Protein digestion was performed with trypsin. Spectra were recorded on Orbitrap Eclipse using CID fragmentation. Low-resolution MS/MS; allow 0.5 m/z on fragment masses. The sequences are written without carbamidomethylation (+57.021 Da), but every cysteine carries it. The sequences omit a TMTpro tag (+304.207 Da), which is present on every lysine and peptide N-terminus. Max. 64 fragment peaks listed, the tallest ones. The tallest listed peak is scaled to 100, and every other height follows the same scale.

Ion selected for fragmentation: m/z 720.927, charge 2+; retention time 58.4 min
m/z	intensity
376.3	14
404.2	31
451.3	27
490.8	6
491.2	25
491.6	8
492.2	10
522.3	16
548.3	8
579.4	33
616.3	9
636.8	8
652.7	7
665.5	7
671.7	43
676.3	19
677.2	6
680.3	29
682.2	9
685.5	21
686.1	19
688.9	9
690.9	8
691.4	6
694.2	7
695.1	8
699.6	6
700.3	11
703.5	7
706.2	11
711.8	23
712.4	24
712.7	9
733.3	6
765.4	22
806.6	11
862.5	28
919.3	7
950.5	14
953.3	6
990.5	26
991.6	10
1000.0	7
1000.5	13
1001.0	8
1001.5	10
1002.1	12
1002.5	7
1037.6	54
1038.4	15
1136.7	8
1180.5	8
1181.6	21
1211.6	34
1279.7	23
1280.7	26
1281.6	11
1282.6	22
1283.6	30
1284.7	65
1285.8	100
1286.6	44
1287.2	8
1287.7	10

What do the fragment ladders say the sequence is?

Neutral mass 1439.839 Da (precursor m/z 720.927, 2+).

Series: y; read from: C-terminus; start: water plus a proton (19.018):
y1 451.3: +432.3 = K(+304.21)
y2 522.3: +71.0 = A
y3 579.4: +57.1 = G
y4 765.4: +186.0 = W
y6 950.5: +185.1 = a gap (could be A + N, or G + Q, in either order)
y7 1037.6: +87.1 = S
From the final y ion to the full peptide (MH+): 403.2 = V with the terminal +304.21

The b ions, taken from the N-terminus, build up from a proton (1.007):
b1 404.2: +403.2 = V with the terminal +304.21
b2 491.2: +87.0 = S
b3 548.3: +57.1 = G
b4 676.3: +128.0 = Q
b5 862.5: +186.2 = W
b6 919.3: +56.8 = G
b7 990.5: +71.2 = A
From the last b ion to the whole peptide (MH+ - H2O): 432.3 = K(+304.21)

Peptide matched to the spectrum: VSGQWGAK, computed mass 1439.838 Da.

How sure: almost certain, 99%
Peak annotations: y1 = 451.3, y2 = 522.3, y3 = 579.4, y4 = 765.4, y6 = 950.5, y7 = 1037.6, b1 = 404.2, b2 = 491.2, b3 = 548.3, b4 = 676.3, b5 = 862.5, b6 = 919.3, b7 = 990.5, a1 = 376.3, parent-18^2+ = 711.8, b4 M+1 = 677.2, b7 M+1 = 991.6